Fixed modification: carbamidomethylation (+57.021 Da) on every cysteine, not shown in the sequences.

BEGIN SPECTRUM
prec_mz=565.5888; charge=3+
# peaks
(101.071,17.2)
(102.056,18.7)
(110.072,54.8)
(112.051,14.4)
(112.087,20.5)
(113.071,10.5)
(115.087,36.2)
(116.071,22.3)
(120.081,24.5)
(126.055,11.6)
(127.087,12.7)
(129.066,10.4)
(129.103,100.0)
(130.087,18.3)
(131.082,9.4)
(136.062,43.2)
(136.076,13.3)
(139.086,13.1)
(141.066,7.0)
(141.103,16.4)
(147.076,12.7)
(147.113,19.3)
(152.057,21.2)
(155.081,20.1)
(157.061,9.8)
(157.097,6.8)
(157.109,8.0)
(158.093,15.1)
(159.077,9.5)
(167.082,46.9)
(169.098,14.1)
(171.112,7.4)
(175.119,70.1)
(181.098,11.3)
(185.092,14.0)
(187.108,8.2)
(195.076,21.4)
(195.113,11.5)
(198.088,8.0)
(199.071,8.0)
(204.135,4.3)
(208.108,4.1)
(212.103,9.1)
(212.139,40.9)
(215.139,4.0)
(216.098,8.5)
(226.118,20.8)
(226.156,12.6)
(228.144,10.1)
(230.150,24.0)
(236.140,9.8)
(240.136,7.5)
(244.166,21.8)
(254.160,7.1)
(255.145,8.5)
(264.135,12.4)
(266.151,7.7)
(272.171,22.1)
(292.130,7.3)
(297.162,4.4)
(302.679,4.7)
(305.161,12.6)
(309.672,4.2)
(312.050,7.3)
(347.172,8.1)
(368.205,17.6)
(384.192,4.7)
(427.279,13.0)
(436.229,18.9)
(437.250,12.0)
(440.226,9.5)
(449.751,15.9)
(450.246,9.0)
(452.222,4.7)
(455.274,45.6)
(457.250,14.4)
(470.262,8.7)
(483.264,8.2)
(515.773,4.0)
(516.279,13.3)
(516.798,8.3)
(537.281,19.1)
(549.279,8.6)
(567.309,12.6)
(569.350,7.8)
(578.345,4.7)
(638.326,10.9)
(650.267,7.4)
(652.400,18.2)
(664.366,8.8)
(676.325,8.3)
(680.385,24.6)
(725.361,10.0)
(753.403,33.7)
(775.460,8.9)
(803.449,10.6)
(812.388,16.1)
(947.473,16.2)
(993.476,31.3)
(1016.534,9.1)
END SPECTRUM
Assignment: RAS[+79.9663]SVSSQSSTTGGFR
How sure: 70%
Next best: RASS[+79.9663]VSSQSSTTGGFR (15%)
Same sequence; the site is what is uncertain.
Protein's organism: Neurospora crassa
Observed mass: 1693.745 Da
What each peak is for the leading candidate:
175.119,y1
436.229,y4
537.281,y5
638.326,y6
725.361,y7
812.388,y8
228.144,b2
157.109,y1-H2O
158.093,y1-NH3
305.161,y2-NH3
297.162,b3-H3PO4
384.192,b4-H3PO4
483.264,b5-H3PO4
650.267,b6-H2O
101.071,Imm-Q
112.087,Imm-R-NH3
120.081,Imm-F

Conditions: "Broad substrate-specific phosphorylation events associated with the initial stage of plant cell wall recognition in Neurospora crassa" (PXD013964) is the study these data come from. Sample source (organism): Neurospora crassa. enzyme=trypsin. Instrument used: Q Exactive.